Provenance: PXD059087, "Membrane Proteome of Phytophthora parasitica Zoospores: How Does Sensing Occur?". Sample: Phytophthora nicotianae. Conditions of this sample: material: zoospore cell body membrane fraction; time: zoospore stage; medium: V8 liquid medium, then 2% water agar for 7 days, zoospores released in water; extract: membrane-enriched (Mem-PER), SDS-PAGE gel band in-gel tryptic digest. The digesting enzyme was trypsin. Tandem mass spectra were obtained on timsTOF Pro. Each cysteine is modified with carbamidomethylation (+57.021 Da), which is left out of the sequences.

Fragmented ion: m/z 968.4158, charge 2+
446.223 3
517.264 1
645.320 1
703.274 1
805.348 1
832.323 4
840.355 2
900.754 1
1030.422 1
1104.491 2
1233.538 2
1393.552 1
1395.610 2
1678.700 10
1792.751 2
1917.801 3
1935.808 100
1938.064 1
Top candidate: AADPSTCEPTTCQAPDSK
Assignment confidence: very high, 99%
Molecular formula: C76H122N22O33S2
Precursor mass error: +9.5 ppm
Intensity explained: 92%
Backbone bonds with an ion: 9 of 17
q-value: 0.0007
Measured neutral mass: 1934.817 Da
Fragment annotation: 446.223 = y4, 517.264 = y5, 645.320 = y6, 703.274 = b7, 805.348 = y7, 832.323 = b8, 1030.422 = b10, 1104.491 = y10, 1233.538 = y11, 1393.552 = y12, 1678.700 = y15, 1935.808 = parent